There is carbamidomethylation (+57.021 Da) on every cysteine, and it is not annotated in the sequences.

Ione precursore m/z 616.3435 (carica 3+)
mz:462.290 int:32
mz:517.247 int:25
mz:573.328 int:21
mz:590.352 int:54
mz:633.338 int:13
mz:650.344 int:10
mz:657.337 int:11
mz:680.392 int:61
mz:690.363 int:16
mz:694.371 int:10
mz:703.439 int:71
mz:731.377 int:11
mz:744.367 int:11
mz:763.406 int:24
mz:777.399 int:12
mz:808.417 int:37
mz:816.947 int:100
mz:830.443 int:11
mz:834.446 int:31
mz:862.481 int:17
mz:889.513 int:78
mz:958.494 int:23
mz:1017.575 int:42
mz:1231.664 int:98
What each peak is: y_4 at 462.29 | y_5 at 590.35 | y_6 at 703.44 | y_7 at 889.51 | y_8 at 1017.58 | y_10 at 1231.66 | y_11^2 at 680.39 | y_13^2 at 816.95 | b_6 at 731.38 | b_7 at 830.44 | b_8 at 958.49 | y_5-NH3 at 573.33 | y_13-NH3^2 at 808.42
Sequences that fit:
* TLSWKDVQWLQTITK: 0.99
Calculated mass: 1845.9989 Da
Precursor error: +5.3 ppm
Explained intensity: 78%
Bond coverage: 9 of 14
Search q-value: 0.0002
Observed mass: 1846.009 Da
Residues whose order the peaks leave open: T1-L2, S3-W4, T12-K15

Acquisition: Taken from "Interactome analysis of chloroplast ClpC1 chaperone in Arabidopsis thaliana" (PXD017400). The biological material was derived from Arabidopsis thaliana. Sample details: material: rosette leaf, StrepTactin affinity eluate. The protease here was trypsin. Instrument | Q Exactive.